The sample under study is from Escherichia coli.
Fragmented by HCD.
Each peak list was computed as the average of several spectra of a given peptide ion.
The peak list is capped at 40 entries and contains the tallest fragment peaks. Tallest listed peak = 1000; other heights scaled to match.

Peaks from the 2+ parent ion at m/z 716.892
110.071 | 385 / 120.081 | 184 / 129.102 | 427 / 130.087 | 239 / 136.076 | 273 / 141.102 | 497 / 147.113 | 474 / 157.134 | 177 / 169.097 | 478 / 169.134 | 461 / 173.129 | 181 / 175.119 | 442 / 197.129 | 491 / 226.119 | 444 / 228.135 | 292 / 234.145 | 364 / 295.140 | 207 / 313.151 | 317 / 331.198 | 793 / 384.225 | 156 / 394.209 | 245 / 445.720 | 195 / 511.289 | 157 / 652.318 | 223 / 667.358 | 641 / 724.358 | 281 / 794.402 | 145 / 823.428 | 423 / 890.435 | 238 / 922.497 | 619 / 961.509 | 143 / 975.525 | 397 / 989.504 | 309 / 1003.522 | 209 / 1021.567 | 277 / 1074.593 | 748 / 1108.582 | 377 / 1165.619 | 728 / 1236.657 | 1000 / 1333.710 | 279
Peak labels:
169.097,y1
169.134,a2
197.129,b2
226.119,int(PAG)
228.135,int(NL)
313.151,int(PAGS)
394.209,b5-H2O
511.289,b6
667.358,y14 2+
724.358,y7
823.428,y8
922.497,y9
1021.567,y10
1165.619,y12
1236.657,y13
1333.710,y14
Possible identities:
- VPAGSVVVSGNLPSK and a sodium ion in place of a proton (+21.982 Da), position not fixed by the fragments (99%)